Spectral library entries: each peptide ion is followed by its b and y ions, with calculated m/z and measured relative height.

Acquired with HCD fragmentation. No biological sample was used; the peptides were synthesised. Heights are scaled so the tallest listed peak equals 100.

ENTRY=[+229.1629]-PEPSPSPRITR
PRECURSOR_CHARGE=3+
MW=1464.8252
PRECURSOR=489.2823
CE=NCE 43
m/z;Int.;ion
175.119;40;y1
276.167;6;y2
321.706;10;y5^2
327.223;3;b1
389.251;10;y3
413.748;15;y7^2
456.266;100;b2
457.264;22;y8^2
505.791;64;y9^2
539.298;5;b8^2
553.318;4;b3
570.312;3;y10^2
640.350;34;b4
642.405;2;y5
824.435;3;b6
826.489;4;y7
913.521;2;y8
1010.574;6;y9

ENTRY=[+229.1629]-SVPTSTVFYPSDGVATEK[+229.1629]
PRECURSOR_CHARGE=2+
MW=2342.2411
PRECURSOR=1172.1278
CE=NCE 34
m/z;Int.;ion
317.202;62;b1
376.276;34;y1
416.271;100;b2
505.318;16;y2
606.366;18;y3
614.371;14;b4
677.403;32;y4
701.403;9;b5
802.451;23;b6
833.493;71;y6
901.519;31;b7
1035.552;6;y8
1048.588;39;b8
1132.605;86;y9
1211.651;29;b9
1295.668;19;y10
1442.736;20;y11

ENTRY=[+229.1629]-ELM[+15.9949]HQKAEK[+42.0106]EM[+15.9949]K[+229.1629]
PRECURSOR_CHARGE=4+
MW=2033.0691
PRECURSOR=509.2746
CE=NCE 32
m/z;Int.;ion
262.159;12;y2^2
326.681;3;y3^2
376.276;100;y1
411.733;12;y4^2
461.582;7;b9^3
504.596;4;b10^3
506.776;12;b6^2
523.311;56;y2
542.295;14;b7^2
553.607;6;b11^3
606.816;53;b8^2
619.332;5;b3
652.354;29;y3
691.869;15;b9^2
756.391;16;b4

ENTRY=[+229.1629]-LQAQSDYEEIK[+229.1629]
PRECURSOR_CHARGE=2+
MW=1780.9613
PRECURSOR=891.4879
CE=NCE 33
m/z;Int.;ion
343.254;80;b1
376.276;100;y1
471.313;77;b2
489.360;54;y2
542.350;42;b3
618.402;36;y3
670.409;39;b4
747.445;16;y4
757.441;13;b5
872.468;70;b6
910.508;53;y5
1025.535;11;y6
1035.531;9;b7
1112.567;20;y7
1164.573;14;b8
1240.626;9;y8
1293.616;21;b9
1311.663;15;y9
1406.700;11;b10
1439.722;10;y10

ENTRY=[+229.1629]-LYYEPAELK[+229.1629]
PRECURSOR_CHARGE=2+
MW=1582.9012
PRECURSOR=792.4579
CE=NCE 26
m/z;Int.;ion
343.254;53;b1
376.276;18;y1
489.360;29;y2
506.318;40;b2
669.381;23;b3
786.492;100;y5
798.424;86;b4
915.535;25;y6
1078.598;31;y7
1095.556;23;b7
1208.640;14;b8
1241.661;48;y8

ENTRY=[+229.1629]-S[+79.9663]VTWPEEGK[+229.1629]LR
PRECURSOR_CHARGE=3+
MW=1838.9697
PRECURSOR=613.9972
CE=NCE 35
m/z;Int.;ion
175.119;56;y1
288.203;5;y2
351.745;75;y4^2
397.169;24;b1
416.266;97;y5^2
480.787;3;y6^2
529.314;100;y7^2
597.285;3;b3
622.353;40;y8^2
672.877;33;y9^2
702.482;8;y4
722.411;28;y10^2
776.894;5;b9^2
783.364;7;b4
831.525;9;y5
833.436;9;b10^2
960.568;6;y6
1009.459;3;b6
1057.620;44;y7

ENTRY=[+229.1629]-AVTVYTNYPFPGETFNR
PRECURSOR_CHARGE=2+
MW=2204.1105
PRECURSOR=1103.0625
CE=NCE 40
m/z;Int.;ion
175.119;30;y1
301.207;100;b1
400.276;59;b2
436.230;6;y3
501.323;75;b3
537.278;19;y4
600.392;38;b4
723.342;3;y6
763.455;27;b5
803.370;20;y13^2
820.395;23;y7
864.503;10;b6
967.463;4;y8
978.546;15;b7
1064.516;26;y9
1141.609;8;b8
1227.579;8;y10
1341.622;8;y11
1442.670;9;y12
1605.733;7;y13
1704.802;3;y14

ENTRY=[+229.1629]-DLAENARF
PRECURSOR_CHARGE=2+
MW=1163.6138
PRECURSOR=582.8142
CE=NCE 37
m/z;Int.;ion
166.086;11;y1
322.187;5;y2
345.197;63;b1
393.224;8;y3
458.281;40;b2
500.275;35;b7^2
507.267;34;y4
529.318;77;b3
636.310;7;y5
658.361;94;b4
707.347;24;y6
772.404;81;b5
820.431;100;y7
843.441;41;b6

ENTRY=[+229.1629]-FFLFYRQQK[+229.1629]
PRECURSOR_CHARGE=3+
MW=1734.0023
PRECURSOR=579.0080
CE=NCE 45
m/z;Int.;ion
376.276;41;y1
377.239;63;b1
394.751;2;y4^2
476.282;3;y5^2
504.334;25;y2
524.307;100;b2
549.817;3;y6^2
552.316;7;b6^2
606.359;4;y7^2
632.393;22;y3
637.391;79;b3
679.893;7;y8^2
784.460;34;b4
788.494;2;y4
947.523;8;b5
951.557;2;y5
1098.626;4;y6
1103.624;2;b6
1211.710;3;y7
1359.741;2;b8

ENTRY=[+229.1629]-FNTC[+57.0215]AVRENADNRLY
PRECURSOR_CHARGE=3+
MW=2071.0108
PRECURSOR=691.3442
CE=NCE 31
m/z;Int.;ion
182.081;8;y1
295.165;4;y2
377.239;6;b1
451.266;2;y3
491.282;5;b2
539.787;8;b7^2
565.309;88;y4
575.784;1;y9^2
592.329;6;b3
604.308;4;b8^2
625.318;2;y10^2
660.836;2;y11^2
661.330;15;b9^2
680.336;5;y5
696.848;6;b10^2
740.852;1;y12^2
751.373;3;y6
752.360;7;b4
754.362;100;b11^2
791.376;2;y13^2
811.383;7;b12^2
823.397;10;b5
848.397;5;y14^2
865.416;5;y7
922.465;7;b6
994.459;5;y8

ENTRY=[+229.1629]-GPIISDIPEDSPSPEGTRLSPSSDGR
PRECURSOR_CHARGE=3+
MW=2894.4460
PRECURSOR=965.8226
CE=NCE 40
m/z;Int.;ion
175.119;11;y1
232.140;97;y2
287.192;20;b1
347.167;3;y3
384.244;5;b2
434.199;2;y4
497.328;37;b3
521.231;1;y5
566.789;12;y11^2
610.413;20;b4
618.284;12;y6
679.837;5;y13^2
697.445;7;b5
705.316;10;y7
723.353;2;y14^2
771.879;7;y15^2
812.472;100;b6
815.395;55;y16^2
818.400;10;y8
872.908;4;y17^2
925.556;20;b7
985.956;9;y19^2
1039.534;1;b18^2
1042.498;13;y20^2
1132.571;1;y11
1143.528;3;y22^2
1151.651;2;b9
1200.070;2;y23^2
1266.678;10;b10
1305.138;1;y25^2
1332.664;3;b24^2
1353.710;2;b11

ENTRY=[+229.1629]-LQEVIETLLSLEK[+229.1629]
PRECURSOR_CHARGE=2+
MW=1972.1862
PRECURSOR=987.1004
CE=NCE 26
m/z;Int.;ion
343.254;44;b1
376.276;100;y1
471.313;13;b2
505.318;35;y2
600.355;40;b3
618.402;19;y3
699.424;41;b4
705.434;56;y4
812.508;33;b5
818.518;33;y5
931.603;74;y6
941.551;39;b6
1032.650;32;y7
1161.693;38;y8
1268.766;37;b9
1274.777;25;y9
1355.798;16;b10
1373.845;16;y10
1502.888;15;y11
1597.925;18;b12
1630.946;19;y12